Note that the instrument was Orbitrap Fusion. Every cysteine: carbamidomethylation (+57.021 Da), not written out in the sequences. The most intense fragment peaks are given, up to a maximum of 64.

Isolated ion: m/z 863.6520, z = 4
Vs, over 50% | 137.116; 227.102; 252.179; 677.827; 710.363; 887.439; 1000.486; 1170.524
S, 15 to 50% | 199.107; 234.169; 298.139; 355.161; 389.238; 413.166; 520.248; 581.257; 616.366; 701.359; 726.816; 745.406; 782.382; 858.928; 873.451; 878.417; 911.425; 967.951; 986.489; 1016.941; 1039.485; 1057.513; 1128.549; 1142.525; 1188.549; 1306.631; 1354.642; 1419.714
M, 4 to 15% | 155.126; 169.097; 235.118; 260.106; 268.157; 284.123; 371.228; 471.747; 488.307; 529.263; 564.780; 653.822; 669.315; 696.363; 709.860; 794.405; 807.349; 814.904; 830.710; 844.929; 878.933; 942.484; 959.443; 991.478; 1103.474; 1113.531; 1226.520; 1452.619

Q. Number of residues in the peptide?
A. 29 amino acid residues.

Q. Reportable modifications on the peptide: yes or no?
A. Yes, report a heavy SILAC label on R4, a heavy SILAC label on K10, phosphorylation on S22 and a heavy SILAC label on K29.

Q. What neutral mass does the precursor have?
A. From (m/z − 1.00728) × 4 we get 3450.579 Da.

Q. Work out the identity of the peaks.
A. 155.126 [y1 +K(+8.01)]; 252.179 [y2 +P]; 389.238 [y3 +H]; 488.307 [y4 +V]; 616.366 [y5 +Q]; 745.406 [y6 +E]; 1226.520 [y10]; 1452.619 [y12 +PE]; 726.816 [y12++]; 1016.941 [y18++]; 260.106 [b2 +VC]; 782.382 [b6]; 911.425 [b7 +E]; 1039.485 [b8 +Q]; 520.248 [b8++]; 1170.524 [b9 +M]; 1306.631 [b10 +K(+8.01)]; 653.822 [b10++]; 1419.714 [b11 +L]; 710.363 [b11++]; 794.405 [b13++ +PA]; 858.928 [b14++ +E]; 887.439 [b15++ +G]; 1000.486 [b17++ +PE]; 1113.531 [b19++ +PE]; 137.116 [y1-H2O]; 234.169 [y2-H2O]; 371.228 [y3-H2O]; 942.484 [y8-H3PO4]; 471.747 [y8-H3PO4++]; 1057.513 [y9-H3PO4]; 529.263 [y9-H3PO4++]; 1128.549 [y10-H3PO4]; 564.780 [y10-H3PO4++]; 1354.642 [y12-H3PO4]; 677.827 [y12-H3PO4++]; 967.951 [y18-H3PO4++]; 701.359 [b11-H2O++]; 878.933 [b15-NH3++]; 991.478 [b17-H2O++]; 1142.525 [a9]; 169.097 [int(PA)]; 199.107 [int(PE-CO)]; 227.102 [int(PE)]; 235.118 [int(HP)]; 268.157 [int(MK(+8.01))]; 284.123 [int(EGP)]; 298.139 [int(PAE)]; 355.161 [int(PAEG)]; 413.166 [int(EGPE)]; 581.257 [int(PAEGPE)]

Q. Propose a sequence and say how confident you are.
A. VCLR(+10.01)NEEQMK(+8.01)LPAEGPEPEADS(+79.97)QEQVHPK(+8.01)
Posterior probability: 0.99

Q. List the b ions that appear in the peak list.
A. b2, b6, b7, b8, b9, b10, b11, b13, b14, b15, b17 and b19.

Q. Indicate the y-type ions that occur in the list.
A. y1, y2, y3, y4, y5, y6, y10, y12 and y18.

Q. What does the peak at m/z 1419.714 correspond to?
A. Ion b11 is the peak at m/z 1419.714: the first 11 residues (VCLRNEEQMKL), charge 1+.

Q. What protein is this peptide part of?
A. P antigen family member 1 (PAGE1, O75459), residues 84 to 112.